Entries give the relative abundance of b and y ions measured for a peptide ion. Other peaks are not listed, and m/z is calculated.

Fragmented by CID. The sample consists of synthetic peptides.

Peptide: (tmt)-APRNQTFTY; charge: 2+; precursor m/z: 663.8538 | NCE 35
283.129:14 "y2"
301.207:32 "b1"
334.706:7 "b4²⁺"
398.260:7 "b2"
398.735:4 "b5²⁺"
449.259:18 "b6²⁺"
513.754:11 "y8²⁺"
522.793:46 "b7²⁺"
531.245:7 "y4"
554.361:7 "b3"
573.317:100 "b8²⁺"
796.463:7 "b5"
897.510:7 "b6"
1026.500:86 "y8"
1044.579:21 "b7"

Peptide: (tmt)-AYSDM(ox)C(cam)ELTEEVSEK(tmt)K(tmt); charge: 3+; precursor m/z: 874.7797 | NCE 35
367.270:33 "y2²⁺"
376.276:67 "y1"
524.842:67 "y5²⁺"
589.363:67 "y6²⁺"
666.330:100 "b4"
733.534:33 "y2"
760.950:33 "y9²⁺"
825.472:100 "y10²⁺"
949.608:67 "y4"
979.005:33 "y12²⁺"
1048.677:33 "y5"
1161.566:33 "y15²⁺"

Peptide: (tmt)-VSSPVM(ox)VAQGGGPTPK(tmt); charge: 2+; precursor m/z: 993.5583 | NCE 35
329.239:12 "b1"
376.276:8 "y1"
416.271:13 "b2"
473.328:100 "y2"
485.780:7 "y8²⁺"
503.303:29 "b3"
570.832:2 "y10²⁺"
574.376:1 "y3"
600.355:2 "b4"
671.429:38 "y4"
699.424:33 "b5"
728.450:23 "y5"
742.411:4 "y13²⁺"
785.472:24 "y6"
829.443:5 "y15²⁺"
842.493:64 "y7"
846.459:19 "b6"
945.528:24 "b7"
970.552:22 "y8"
1016.565:15 "b8"
1041.589:52 "y9"
1140.657:20 "y10"
1144.623:25 "b9"
1201.645:8 "b10"
1258.666:11 "b11"
1287.693:12 "y11"
1315.688:13 "b12"
1386.761:2 "y12"
1412.740:1 "b13"
1483.814:18 "y13"
1513.788:29 "b14"
1570.846:6 "y14"
1657.878:14 "y15"

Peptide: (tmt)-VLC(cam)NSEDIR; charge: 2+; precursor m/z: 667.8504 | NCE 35
288.203:57 "y2"
329.239:6 "b1"
403.230:2 "y3"
442.323:4 "b2"
602.353:12 "b3"
619.305:5 "y5"
716.396:3 "b4"
733.348:1 "y6"
803.428:2 "b5"
893.378:4 "y7"
932.471:5 "b6"
1006.462:9 "y8"
1047.498:100 "b7"
1160.582:3 "b8"

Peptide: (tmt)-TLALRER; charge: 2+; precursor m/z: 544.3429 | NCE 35
175.119:31 "y1"
287.177:6 "y4²⁺"
304.162:7 "y2"
331.218:8 "b1"
379.238:1 "y6²⁺"
392.766:15 "b5²⁺"
444.302:19 "b2"
457.287:51 "b6²⁺"
460.263:5 "y3"
515.339:100 "b3"
573.347:3 "y4"
628.423:12 "b4"
644.384:8 "y5"
757.468:9 "y6"
784.524:12 "b5"
913.567:74 "b6"

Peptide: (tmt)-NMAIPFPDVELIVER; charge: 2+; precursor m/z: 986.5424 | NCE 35
344.213:8 "b1"
475.254:20 "b2"
516.314:1 "y4"
535.298:2 "y9²⁺"
546.291:56 "b3"
629.398:8 "y5"
659.375:59 "b4"
756.428:3 "b5"
758.441:2 "y6"
814.939:2 "y14²⁺"
857.509:22 "y7"
903.496:11 "b6"
972.536:3 "y8"
1069.589:12 "y9"
1115.576:7 "b8"
1214.644:3 "b9"
1216.657:2 "y10"
1313.710:100 "y11"
1343.687:1 "b10"
1426.794:9 "y12"
1497.831:5 "y13"
1628.872:5 "y14"
1797.966:2 "b14"

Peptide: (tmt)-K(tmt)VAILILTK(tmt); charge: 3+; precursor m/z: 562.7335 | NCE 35
294.218:5 "b1²⁺"
343.752:13 "b2²⁺"
376.276:45 "y1"
379.270:59 "b3²⁺"
435.812:84 "b4²⁺"
465.333:1 "y6²⁺"
477.323:67 "y2"
492.355:100 "b5²⁺"
500.852:1 "y7²⁺"
548.897:67 "b6²⁺"
550.386:7 "y8²⁺"
587.428:2 "b1"
590.407:61 "y3"
605.439:53 "b7²⁺"
655.962:19 "b8²⁺"
686.497:2 "b2"
703.492:37 "y4"
757.534:6 "b3"
816.576:20 "y5"
870.618:5 "b4"
929.660:6 "y6"
983.702:6 "b5"
1000.697:2 "y7"
1096.786:2 "b6"
1099.765:1 "y8"
1209.870:1 "b7"

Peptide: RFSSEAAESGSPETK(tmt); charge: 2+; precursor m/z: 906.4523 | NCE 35
375.182:5 "b7²⁺"
376.276:36 "y1"
477.323:59 "y2"
478.241:9 "b4"
606.366:14 "y3"
607.283:36 "b5"
668.294:5 "b13²⁺"
678.321:14 "b6"
703.419:82 "y4"
749.358:32 "b7"
790.451:23 "y5"
828.402:23 "y14²⁺"
847.472:41 "y6"
878.400:100 "b8"
934.504:77 "y7"
965.432:23 "b9"
1022.454:14 "b10"
1063.547:14 "y8"
1109.486:41 "b11"
1134.584:14 "y9"
1205.621:45 "y10"
1206.539:32 "b12"
1334.664:5 "y11"
1335.581:55 "b13"
1436.629:23 "b14"
1508.728:9 "y13"
1655.796:41 "y14"

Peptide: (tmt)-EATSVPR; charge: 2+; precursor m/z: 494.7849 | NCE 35
175.119:39 "y1"
229.640:27 "y4²⁺"
272.172:22 "y2"
315.682:9 "y6²⁺"
359.213:56 "b1"
371.240:8 "y3"
430.250:30 "b2"
458.272:19 "y4"
531.298:17 "b3"
559.320:22 "y5"
618.330:61 "b4"
630.357:56 "y6"
717.398:100 "b5"
814.451:30 "b6"

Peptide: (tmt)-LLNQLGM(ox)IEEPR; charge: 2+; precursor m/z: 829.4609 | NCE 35
272.172:100 "y2"
343.254:33 "b1"
456.338:33 "b2"
698.440:33 "b4"
811.524:67 "b5"
1257.707:33 "b9"
1386.750:100 "b10"

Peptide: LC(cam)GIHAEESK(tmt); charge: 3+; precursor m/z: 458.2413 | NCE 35
232.158:3 "y2²⁺"
274.122:16 "b2"
291.147:3 "b5²⁺"
326.665:3 "b6²⁺"
331.143:2 "b3"
376.276:11 "y1"
391.187:11 "b7²⁺"
396.719:3 "y5²⁺"
444.228:2 "b4"
463.308:14 "y2"
465.248:12 "y6²⁺"
499.224:4 "b9²⁺"
521.790:3 "y7²⁺"
550.301:100 "y8²⁺"
581.286:5 "b5"
592.350:14 "y3"
630.316:87 "y9²⁺"
652.324:2 "b6"
721.393:5 "y4"
781.366:2 "b7"
792.430:3 "y5"
910.409:1 "b8"

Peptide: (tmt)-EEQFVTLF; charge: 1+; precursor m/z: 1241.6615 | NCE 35
359.213:1 "b1"
488.255:11 "b2"
616.314:21 "b3"
763.382:49 "b4"
862.451:86 "b5"
963.498:68 "b6"
1076.583:100 "b7"